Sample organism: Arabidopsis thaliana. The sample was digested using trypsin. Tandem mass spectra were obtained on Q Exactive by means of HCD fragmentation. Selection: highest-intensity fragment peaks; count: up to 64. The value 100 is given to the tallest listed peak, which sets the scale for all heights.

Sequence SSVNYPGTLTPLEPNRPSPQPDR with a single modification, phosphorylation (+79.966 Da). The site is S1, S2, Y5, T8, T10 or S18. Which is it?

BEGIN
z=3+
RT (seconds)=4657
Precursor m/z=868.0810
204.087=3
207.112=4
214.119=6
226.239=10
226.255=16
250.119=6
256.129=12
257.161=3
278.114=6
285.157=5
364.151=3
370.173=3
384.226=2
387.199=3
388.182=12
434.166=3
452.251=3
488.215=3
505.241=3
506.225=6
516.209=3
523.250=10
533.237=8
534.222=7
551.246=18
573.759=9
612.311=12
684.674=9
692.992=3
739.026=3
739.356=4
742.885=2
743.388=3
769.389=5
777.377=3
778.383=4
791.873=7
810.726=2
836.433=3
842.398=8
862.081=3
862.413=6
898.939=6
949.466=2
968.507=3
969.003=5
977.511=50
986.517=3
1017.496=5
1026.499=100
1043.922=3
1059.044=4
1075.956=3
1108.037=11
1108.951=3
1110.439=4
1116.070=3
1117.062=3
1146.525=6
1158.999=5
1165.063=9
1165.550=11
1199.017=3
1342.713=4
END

y_9 2+ at 573.759 and y_13 2+ at 791.873 can be matched with the modification on S18, but not with it on T10. Judged by y_9 2+ at 573.759, y_13 2+ at 791.873 and y_14 2+ at 842.398, the fit is to S18 and not to T8. The observation of b_5 at 551.246, y_9 2+ at 573.759 and y_18 2+ at 1026.499 is consistent with S18 and inconsistent with Y5. Assigned site S18: SSVNYPGTLTPLEPNRPS(+79.97)PQPDR.

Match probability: 0.99
What each peak is: [(1026.499, "y_18 2+"), (977.511, "y_18-H3PO4 2+"), (551.246, "b_5"), (388.182, "b_4"), (612.311, "y_5"), (256.129, "b_3-H2O"), (1108.037, "y_19 2+"), (523.250, "a_5"), (1165.063, "y_20 2+"), (573.759, "y_9 2+"), (533.237, "b_5-H2O"), (842.398, "y_14 2+"), (791.873, "y_13 2+"), (534.222, "b_5-NH3"), (214.119, "internal-VN"), (278.114, "internal-NY"), (862.413, "precursor-NH3 3+"), (898.939, "y_15 2+"), (250.119, "internal-NY-CO"), (1017.496, "y_18-H2O 2+"), (778.383, "y_7-H3PO4"), (1059.044, "y_19-H3PO4 2+"), (743.388, "y_13-H3PO4 2+ isotope"), (370.173, "b_4-H2O"), (862.081, "precursor-H2O 3+"), (1116.070, "y_20-H3PO4 2+"), (387.199, "y_3"), (742.885, "y_13-H3PO4 2+"), (949.466, "y_16 2+")]